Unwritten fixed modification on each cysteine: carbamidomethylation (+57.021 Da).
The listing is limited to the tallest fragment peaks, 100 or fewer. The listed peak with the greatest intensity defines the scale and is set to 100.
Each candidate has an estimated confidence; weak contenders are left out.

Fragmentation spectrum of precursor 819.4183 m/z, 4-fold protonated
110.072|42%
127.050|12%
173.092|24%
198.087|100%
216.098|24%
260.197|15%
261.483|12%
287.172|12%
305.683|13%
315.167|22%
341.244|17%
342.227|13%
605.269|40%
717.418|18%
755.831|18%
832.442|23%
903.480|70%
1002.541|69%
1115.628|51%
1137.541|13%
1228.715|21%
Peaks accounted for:
260.20,y2 +LK
717.42,y6
832.44,y7 +D
903.48,y8 +A
1002.54,y9 +V
1115.63,y10 +I
1228.72,y11 +L
216.10,b2 +[Carbamyl]-TA
315.17,b3 +V
605.27,b10++
755.83,b13++ +VSD
198.09,b2-H2O
287.17,a3
110.07,imm(H)
Ranking:
- [Carbamyl]-TAVIDHHNYDVSDLGQHTLIVADTENLLK - 0.40
Neutral mass: 3273.644 Da

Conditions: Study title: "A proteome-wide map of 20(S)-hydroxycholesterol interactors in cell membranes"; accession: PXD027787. The sample was obtained from Mus musculus. Sample details: strain: NIH3T3; material: cell lysate; extract: biotinylated 20(S)-hydroxycholesterol probe pulldown. The peptides come from proteins digested with trypsin. MS2 fragmentation method: HCD.